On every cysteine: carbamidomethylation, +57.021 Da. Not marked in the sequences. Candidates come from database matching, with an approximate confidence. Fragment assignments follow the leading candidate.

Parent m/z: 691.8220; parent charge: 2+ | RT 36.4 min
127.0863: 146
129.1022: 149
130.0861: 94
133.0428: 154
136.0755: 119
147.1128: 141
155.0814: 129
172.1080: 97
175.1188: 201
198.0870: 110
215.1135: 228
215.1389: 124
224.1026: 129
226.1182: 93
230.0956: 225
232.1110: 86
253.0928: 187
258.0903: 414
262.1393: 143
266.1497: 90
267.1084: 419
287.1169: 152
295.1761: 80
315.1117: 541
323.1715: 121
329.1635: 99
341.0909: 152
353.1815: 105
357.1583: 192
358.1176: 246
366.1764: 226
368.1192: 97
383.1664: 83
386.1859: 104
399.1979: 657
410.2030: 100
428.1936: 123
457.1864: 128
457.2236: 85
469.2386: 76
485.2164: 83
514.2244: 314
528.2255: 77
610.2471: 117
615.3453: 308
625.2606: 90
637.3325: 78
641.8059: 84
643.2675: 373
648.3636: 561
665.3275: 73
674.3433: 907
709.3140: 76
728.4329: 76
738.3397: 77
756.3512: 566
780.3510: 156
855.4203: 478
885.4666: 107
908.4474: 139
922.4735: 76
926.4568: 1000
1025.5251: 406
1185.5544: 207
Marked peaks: 926.4568 -> y8 | 399.1979 -> y3 | 756.3512 -> y6 | 855.4203 -> y7 | 258.0903 -> internal PC | 1025.5251 -> y9 | 643.2675 -> y5 | 514.2244 -> y4 | 358.1176 -> b3 | 230.0956 -> internal PC-CO | 1185.5544 -> y10 | 357.1583 -> internal PCV | 253.0928 -> internal DH | 133.0428 -> immonium C(cam) | 129.1022 -> y1-H2O | 262.1393 -> y2 | 147.1128 -> y1 | 908.4474 -> y8-H2O | 457.1864 -> b4 | 428.1936 -> internal PCVA | 198.0870 -> b2 | 368.1192 -> internal DHD | 130.0861 -> y1-NH3 | 625.2606 -> y5-H2O | 641.8059 -> y11++ | 528.2255 -> b5 | 738.3397 -> y6-H2O
Rank 1: [Carbamyl]-GPCVAVLEDHDK - 0.99
Elemental formula: C57H91N17O21S
Monoisotopic mass: 1381.6296 Da
Protein: MTOR-associated protein MEAK7 (MEAK7, Q6P9B6)
Protein positions: 290-301
Taxon: Homo sapiens
Precursor neutral mass: 1381.629 Da
Residues the ladder does not order: none

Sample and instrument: Sample organism: Homo sapiens. Sample conditions: clinical group: histologically normal; time: adult; material: monocytes; extract: basic reversed-phase peptide fractionation; method: basic reversed-phase fractionation, LTQ Orbitrap Elite; fraction: 25. The proteins had been digested by trypsin. For these spectra the fragmentation method was HCD.